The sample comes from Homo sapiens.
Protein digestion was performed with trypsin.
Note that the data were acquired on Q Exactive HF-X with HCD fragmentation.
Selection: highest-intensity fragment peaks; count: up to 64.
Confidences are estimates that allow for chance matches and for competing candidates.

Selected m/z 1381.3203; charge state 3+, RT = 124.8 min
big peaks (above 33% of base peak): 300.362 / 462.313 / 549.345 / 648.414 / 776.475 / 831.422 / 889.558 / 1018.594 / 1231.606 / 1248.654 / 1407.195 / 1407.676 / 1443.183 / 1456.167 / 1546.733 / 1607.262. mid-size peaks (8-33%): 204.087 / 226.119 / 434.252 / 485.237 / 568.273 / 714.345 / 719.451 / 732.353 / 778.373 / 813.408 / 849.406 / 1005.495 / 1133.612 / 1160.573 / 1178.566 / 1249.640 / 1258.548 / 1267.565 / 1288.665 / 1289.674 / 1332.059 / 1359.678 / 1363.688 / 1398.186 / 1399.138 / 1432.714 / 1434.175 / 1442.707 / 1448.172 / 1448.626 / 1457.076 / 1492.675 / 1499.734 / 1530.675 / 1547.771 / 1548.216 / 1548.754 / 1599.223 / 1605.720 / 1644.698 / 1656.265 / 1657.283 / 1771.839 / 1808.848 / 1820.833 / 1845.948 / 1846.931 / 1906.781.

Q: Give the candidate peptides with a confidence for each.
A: AGSSSLTQVTDLAPSLHDLDNIFDNS(ph)DDDELGAVSPALR(+6)
Estimated confidence: firm, 98%

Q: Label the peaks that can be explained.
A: [(549.345, "y5"), (776.475, "y8"), (1407.195, "y26-H3PO4(2+)"), (462.313, "y4"), (1546.733, "y15-H3PO4"), (831.422, "b9"), (1018.594, "y10"), (1248.654, "y12"), (889.558, "y9"), (1456.167, "y26(2+)"), (1607.262, "y30-H3PO4(2+)"), (648.414, "y6"), (1231.606, "b13"), (1133.612, "y11"), (1808.848, "y17-H3PO4"), (1442.707, "y27-H3PO4(2+)"), (1530.675, "y14"), (1906.781, "y17"), (719.451, "y7"), (1644.698, "y15"), (1432.714, "y14-H3PO4"), (1548.216, "y28(2+)"), (1605.720, "y29(2+)"), (813.408, "b9-H2O"), (1656.265, "y30(2+)"), (732.353, "b8"), (1363.688, "y13"), (1160.573, "b12"), (1399.138, "y25-NH3(2+)"), (714.345, "b8-H2O"), (485.237, "b6-H2O")]

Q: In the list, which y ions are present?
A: y4, y5, y6, y7, y8, y9, y10, y11, y12, y13, y14, y15, y17, y26, y28, y29 and y30.

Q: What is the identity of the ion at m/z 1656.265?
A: m/z: 1656.265 | Ion: y30(2+) | Description: the last 30 residues (TDLAPSLHDLDNIFDNSDDDELGAVSPALR), charge 2+